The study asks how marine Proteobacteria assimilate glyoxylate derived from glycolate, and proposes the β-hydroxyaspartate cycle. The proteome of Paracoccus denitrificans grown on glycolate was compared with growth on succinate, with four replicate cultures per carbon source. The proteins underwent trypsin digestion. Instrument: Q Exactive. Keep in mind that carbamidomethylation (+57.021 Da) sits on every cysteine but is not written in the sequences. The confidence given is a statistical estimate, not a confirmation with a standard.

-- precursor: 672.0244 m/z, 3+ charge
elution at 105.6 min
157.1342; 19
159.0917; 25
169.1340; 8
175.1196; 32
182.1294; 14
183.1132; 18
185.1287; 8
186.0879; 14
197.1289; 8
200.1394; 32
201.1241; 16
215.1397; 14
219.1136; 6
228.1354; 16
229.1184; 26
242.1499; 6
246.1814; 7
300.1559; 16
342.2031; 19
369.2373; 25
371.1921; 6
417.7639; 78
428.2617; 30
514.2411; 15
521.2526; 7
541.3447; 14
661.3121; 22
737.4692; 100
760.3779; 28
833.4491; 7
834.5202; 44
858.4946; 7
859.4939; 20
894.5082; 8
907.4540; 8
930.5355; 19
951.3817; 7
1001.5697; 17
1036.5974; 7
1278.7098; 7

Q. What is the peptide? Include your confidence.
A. GTHFAFVFADSPPVLPGVR (high)

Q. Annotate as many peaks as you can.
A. 737.4692 (y7) | 417.7639 (y8^2) | 834.5202 (y8) | 175.1196 (y1) | 428.2617 (y4) | 760.3779 (b7) | 369.2373 (y7^2) | 661.3121 (b6) | 514.2411 (b5) | 541.3447 (y5) | 169.1340 (int PV-CO) | 197.1289 (int PV) | 907.4540 (b8) | 219.1136 (int FA)

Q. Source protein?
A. Transcriptional regulator, LysR family (Pden_1691, A1B2P4), residues 138 to 156.